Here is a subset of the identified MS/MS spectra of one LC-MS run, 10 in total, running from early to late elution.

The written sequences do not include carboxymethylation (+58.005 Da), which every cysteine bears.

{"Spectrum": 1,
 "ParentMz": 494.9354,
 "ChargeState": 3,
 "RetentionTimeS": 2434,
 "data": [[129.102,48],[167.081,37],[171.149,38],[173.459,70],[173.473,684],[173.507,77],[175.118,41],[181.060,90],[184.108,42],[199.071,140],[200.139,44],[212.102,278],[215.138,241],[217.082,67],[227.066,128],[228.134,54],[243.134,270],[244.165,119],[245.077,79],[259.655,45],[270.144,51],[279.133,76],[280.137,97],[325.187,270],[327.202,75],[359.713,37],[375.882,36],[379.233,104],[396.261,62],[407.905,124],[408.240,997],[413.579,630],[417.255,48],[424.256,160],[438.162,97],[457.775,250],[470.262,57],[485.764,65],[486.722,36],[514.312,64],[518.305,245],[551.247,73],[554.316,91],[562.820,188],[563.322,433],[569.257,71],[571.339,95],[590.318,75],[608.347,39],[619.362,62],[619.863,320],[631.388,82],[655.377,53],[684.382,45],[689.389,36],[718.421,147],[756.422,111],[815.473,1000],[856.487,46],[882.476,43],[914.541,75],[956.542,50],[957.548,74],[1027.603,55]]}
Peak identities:
y1: 175.118
y3: 417.255
y4: 518.305
y4^2: 259.655
y5: 631.388
y6: 718.421
y6^2: 359.713
y7: 815.473
y7^2: 408.240
y8: 914.541
y8^2: 457.775
y9^2: 514.312
y10^2: 571.339
y11^2: 619.863
y11^3: 413.579
b2: 245.077
b5: 569.257
y10-NH3^2: 562.820
b2-H2O: 227.066
b4-H2O: 438.162
b5-H2O: 551.247
a2: 217.082
internal PN-CO: 184.108
internal NL-CO: 200.139
internal PN: 212.102
internal IT: 215.138
internal NL: 228.134
internal PNL: 325.187
internal NLV: 327.202
internal PNLV: 424.256
Possible identities:
  EDPNLVPSITNKR (firm)

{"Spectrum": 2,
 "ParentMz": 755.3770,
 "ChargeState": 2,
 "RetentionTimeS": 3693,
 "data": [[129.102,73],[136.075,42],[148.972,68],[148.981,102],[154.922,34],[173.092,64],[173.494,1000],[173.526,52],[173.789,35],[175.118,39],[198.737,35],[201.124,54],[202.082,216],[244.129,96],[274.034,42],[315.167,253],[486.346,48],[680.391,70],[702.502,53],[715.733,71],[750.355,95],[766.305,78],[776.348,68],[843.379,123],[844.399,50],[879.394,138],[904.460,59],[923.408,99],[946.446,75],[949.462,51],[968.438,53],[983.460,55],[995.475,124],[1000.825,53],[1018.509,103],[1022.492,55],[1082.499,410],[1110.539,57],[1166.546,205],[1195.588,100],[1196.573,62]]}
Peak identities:
y9: 995.475
y10: 1082.499
y11: 1195.588
b2: 202.082
b3: 315.167
y1-H2O: 129.102
y10-CH4SO: 1018.509
internal GSV: 244.129
Possible identities:
  SNLISGSVM[Oxidation]SIEEK (good)

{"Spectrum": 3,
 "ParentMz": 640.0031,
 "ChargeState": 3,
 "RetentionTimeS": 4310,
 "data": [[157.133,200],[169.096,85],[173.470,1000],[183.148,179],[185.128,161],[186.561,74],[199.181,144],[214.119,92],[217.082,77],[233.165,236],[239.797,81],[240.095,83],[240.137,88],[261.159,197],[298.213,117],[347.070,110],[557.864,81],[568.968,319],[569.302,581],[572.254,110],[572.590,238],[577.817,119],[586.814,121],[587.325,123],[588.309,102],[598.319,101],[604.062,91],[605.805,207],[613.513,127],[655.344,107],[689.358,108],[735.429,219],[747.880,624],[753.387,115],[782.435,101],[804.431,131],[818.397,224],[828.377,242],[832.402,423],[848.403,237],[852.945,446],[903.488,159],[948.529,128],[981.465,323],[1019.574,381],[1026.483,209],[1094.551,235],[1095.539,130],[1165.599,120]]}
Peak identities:
y8: 832.402
y10: 1026.483
y12^2: 605.805
y13^2: 655.344
y16^2: 747.880
y17^2: 804.431
y18^2: 852.945
y18^3: 568.968
b2: 214.119
y18^3 M+1: 569.302
Possible identities:
  VNPLGGAVALGHPLGCTGAR (good)
Further peaks fit a co-eluting peptide: IALYETPTGWK, charge 2, m/z 639.84; its peaks: b2 185.128, b3 298.213, y8 981.465, y9 1094.551, y10 1165.599

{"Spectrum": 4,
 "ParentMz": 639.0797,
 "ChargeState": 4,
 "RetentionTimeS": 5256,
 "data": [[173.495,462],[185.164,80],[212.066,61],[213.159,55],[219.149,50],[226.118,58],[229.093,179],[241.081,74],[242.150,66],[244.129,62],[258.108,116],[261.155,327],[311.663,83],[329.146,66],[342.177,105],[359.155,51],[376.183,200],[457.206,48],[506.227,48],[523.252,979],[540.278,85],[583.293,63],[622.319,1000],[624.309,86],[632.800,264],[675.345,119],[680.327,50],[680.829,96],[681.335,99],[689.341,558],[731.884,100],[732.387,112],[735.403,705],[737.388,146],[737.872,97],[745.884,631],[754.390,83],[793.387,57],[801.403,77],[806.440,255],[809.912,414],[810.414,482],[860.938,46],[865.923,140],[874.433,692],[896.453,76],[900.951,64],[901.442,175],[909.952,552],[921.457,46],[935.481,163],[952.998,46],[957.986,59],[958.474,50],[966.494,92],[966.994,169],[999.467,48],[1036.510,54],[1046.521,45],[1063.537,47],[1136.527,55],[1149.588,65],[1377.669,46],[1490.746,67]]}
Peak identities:
y2: 261.155
y3: 376.183
y4: 523.252
y5: 622.319
y5^2: 311.663
y6: 735.403
y7: 806.440
y8: 935.481
y9: 1063.537
b2: 229.093
b3: 342.177
b4: 457.206
b9: 999.467
b10: 1136.527
b11^2: 632.800
b12: 1377.669
b12^2: 689.341
b13: 1490.746
b13^2: 745.884
b14^2: 809.912
b14^3: 540.278
b15^2: 874.433
b15^3: 583.293
b16^2: 909.952
b17^2: 966.494
y2-NH3: 244.129
y3-NH3: 359.155
y4-NH3: 506.227
y9-NH3: 1046.521
b2-NH3: 212.066
b12-NH3^2: 680.829
b14-NH3^2: 801.403
b15-NH3^2: 865.923
b16-H2O^2: 900.951
b16-NH3^2: 901.442
b17-NH3^2: 957.986
internal LV-CO: 185.164
internal LV: 213.159
internal QL: 242.150
internal QE: 258.108
internal QEA: 329.146
b12-NH3^2 M+1: 681.335
b14^2 M+1: 810.414
b17^2 M+1: 966.994
Possible identities:
  NNIDKLEGDHQLIQEALVFDNK (firm)

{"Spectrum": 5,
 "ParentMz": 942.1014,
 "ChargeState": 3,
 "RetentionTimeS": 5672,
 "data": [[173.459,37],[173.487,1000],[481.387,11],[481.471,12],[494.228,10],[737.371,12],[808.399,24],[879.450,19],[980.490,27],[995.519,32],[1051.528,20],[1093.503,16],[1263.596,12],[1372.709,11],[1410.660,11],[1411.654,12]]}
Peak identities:
y7: 737.371
y8: 808.399
y9: 879.450
y10: 980.490
y11: 1051.528
b9: 1093.503
Possible identities:
  EKLCYVALDFEQEM[Oxidation]ATAASSSSLEK (good)

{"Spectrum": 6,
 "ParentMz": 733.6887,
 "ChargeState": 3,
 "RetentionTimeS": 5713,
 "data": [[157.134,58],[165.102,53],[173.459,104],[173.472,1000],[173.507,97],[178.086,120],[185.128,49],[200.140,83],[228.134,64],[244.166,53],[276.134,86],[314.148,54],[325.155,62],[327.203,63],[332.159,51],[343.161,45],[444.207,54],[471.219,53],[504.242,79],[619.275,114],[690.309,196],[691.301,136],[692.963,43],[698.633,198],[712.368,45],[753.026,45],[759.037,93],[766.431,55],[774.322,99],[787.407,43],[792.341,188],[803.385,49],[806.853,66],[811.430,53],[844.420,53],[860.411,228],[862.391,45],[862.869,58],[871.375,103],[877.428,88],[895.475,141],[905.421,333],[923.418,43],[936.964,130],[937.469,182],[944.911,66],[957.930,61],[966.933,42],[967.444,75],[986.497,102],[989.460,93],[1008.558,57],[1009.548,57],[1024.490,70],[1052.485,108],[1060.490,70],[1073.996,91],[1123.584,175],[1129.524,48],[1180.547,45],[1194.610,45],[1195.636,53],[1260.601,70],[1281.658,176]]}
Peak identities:
y4: 504.242
y5: 619.275
y6: 690.309
y7: 803.385
y8: 860.411
y9: 989.460
y10: 1060.490
b3: 343.161
b4: 471.219
b6: 712.368
b7: 811.430
b3-H2O: 325.155
Possible identities:
  NDLQLQVQAEAEGLADAEER (firm)
Further peaks fit a co-eluting peptide: LASADIETYLLEK, charge 2, m/z 733.39; its peaks: b2 185.128, y6 766.431, y7 895.475, y8 1008.558, y9 1123.584, y11 1281.658

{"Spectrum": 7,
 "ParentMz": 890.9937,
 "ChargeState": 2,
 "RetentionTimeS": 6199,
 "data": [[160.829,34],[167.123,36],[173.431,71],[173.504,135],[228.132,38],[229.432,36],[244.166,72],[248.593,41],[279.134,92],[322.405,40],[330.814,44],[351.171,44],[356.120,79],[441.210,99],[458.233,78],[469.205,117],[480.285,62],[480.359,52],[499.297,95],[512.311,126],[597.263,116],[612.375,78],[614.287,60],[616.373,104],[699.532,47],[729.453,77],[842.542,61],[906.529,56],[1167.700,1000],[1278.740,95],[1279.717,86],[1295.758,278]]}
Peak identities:
y2: 244.166
y6: 616.373
y7: 729.453
y8: 842.542
y11: 1167.700
y12: 1295.758
b7: 614.287
y5-NH3: 512.311
y12-NH3: 1278.740
b5-NH3: 356.120
b6-NH3: 469.205
b7-NH3: 597.263
Possible identities:
  GNSGGIQPDLLISLTAPK (good)

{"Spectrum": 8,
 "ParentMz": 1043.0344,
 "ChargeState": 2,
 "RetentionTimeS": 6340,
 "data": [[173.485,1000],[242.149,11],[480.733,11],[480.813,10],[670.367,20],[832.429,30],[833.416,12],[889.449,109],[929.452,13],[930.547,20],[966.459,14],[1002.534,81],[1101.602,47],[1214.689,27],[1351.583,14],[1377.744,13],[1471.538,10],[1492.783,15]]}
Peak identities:
y10: 832.429
y11: 889.449
y12: 1002.534
y13: 1101.602
y14: 1214.689
y15: 1377.744
y16: 1492.783
b9-H2O: 966.459
internal GLA: 242.149
Possible identities:
  SVATSFDYLVIGGGSGGLASAR (good)

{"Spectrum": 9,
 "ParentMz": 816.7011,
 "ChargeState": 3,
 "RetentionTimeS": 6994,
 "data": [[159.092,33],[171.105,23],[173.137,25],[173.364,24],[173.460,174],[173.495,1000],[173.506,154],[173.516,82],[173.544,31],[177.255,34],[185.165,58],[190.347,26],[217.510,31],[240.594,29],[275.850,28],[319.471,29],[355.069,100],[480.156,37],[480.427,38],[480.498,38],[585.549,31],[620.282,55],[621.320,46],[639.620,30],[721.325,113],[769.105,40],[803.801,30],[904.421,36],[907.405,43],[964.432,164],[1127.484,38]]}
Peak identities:
y5: 620.282
y6: 721.325
y7: 907.405
y8: 964.432
y9: 1127.484
a2: 185.165
Imm-W: 159.092
Possible identities:
  LVTSPCCIVTSTYGWTANMER (good)

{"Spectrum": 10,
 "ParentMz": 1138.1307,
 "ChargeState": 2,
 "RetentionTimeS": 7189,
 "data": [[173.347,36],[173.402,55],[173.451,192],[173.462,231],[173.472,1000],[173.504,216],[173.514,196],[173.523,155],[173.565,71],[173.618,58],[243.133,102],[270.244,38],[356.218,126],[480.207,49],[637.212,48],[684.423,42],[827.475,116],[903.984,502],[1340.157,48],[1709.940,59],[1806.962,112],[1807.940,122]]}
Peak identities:
y8: 827.475
y17: 1806.962
y17^2: 903.984
b2: 243.133
b3: 356.218
Possible identities:
  ELIIPPEVDLSEIPGAQVTVR (good)

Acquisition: The sample is from Sus scrofa. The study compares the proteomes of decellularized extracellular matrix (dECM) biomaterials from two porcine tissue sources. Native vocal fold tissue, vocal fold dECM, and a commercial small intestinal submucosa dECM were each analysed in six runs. Sample conditions: material: vocal fold; treatment: native (not decellularized). Cleavage enzyme: trypsin. What were the spectra measured on? Orbitrap Fusion.